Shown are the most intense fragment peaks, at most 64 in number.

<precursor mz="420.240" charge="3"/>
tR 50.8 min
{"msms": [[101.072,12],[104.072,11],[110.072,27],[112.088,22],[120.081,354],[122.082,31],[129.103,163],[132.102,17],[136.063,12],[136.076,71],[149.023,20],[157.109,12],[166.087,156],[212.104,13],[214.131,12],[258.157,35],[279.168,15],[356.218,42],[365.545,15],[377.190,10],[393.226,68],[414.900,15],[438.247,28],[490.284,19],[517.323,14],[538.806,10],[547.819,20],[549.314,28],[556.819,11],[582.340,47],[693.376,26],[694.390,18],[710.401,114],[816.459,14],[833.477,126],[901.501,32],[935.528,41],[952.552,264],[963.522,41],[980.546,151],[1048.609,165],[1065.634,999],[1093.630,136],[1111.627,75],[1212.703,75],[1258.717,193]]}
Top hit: RTYKQRFLF
P(correct): 0.99
Monoisotopic mass: 1257.6982 Da | Share of listed intensity explained: 76% | Bond coverage: 6 of 8 | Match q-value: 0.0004
Fragment annotation:
| m/z | ion |
|---|---|
| 101.072 | imm Q |
| 112.088 | imm R-NH3 |
| 120.081 | imm F |
| 136.076 | imm Y |
| 166.087 | y1 |
| 258.157 | b2 |
| 279.168 | y2 |
| 393.226 | a3 |
| 538.806 | b8-NH3²⁺ |
| 549.314 | b4 |
| 582.340 | y4 |
| 693.376 | y5-NH3 |
| 710.401 | y5 |
| 833.477 | b6 |
| 952.552 | a7 |
| 963.522 | b7-NH3 |
| 980.546 | b7 |
| 1065.634 | a8 |
| 1093.630 | b8 |
| 1258.717 | p |

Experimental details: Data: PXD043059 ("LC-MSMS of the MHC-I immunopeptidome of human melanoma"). The sample material stems from Homo sapiens. Digestion: none; peptides measured without protease treatment. Measurements were performed with orbitrap as the instrument.